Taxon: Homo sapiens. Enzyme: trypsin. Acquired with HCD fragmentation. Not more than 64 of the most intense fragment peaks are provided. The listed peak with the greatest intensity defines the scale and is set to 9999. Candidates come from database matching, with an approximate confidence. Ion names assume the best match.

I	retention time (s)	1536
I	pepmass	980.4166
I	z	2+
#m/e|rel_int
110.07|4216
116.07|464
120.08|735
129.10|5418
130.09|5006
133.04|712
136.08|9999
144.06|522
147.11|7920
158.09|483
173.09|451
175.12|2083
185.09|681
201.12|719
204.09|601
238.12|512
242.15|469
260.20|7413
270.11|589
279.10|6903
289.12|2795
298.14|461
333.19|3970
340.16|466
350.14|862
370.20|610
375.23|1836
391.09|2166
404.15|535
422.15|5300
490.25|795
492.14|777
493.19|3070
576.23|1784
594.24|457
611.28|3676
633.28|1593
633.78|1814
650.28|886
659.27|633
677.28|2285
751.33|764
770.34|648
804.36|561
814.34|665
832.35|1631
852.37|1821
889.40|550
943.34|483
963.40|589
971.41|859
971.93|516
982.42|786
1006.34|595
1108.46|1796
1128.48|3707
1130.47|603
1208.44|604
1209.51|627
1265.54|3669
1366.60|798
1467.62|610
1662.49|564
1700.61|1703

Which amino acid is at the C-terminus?
K, that is, lysine.

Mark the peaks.
  147.11 y1
  260.20 y2
  375.23 y3
  490.25 y4
  650.28 y5
  751.33 y6
  852.37 y7
  1128.48 y9
  1265.54 y10
  633.28 y10^2+
  1366.60 y11
  1467.62 y12
  144.06 b1
  422.15 b3
  493.19 b4
  594.24 b5
  832.35 b7
  1108.46 b9
  1209.51 b10
  1700.61 b14
  129.10 y1-H2O
  130.09 y1-NH3
  963.40 y8-H2O
  289.12 b2-H2O
  404.15 b3-H2O
  576.23 b5-H2O
  677.28 b6-H2O
  814.34 b7-H2O
  116.07 a1
  971.41 precursor-H2O^2+
  173.09 int. AT
  279.10 int. YD
  340.16 int. TTH
  350.14 int. YDA
  391.09 int. C[Carbamidomethyl]DD
  492.14 int. TC[Carbamidomethyl]DD
  110.07 H immonium
  120.08 F immonium
  133.04 C(cam) immonium
  136.08 Y immonium
  633.78 y10^2+ M+1

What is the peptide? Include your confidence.
  [Acetyl]-TYDATTHFETTC[Carbamidomethyl]DDIK (confident, 99%)

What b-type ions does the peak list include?
b1, b3, b4, b5, b7, b9, b10 and b14.

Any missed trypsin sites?
There are none.

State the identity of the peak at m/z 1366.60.
Ion y11 is the peak at m/z 1366.60: the last 11 residues (THFETTCDDIK), charge 1+.

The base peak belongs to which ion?
m/z 136.08 represents Y immonium, namely the immonium ion of tyrosine.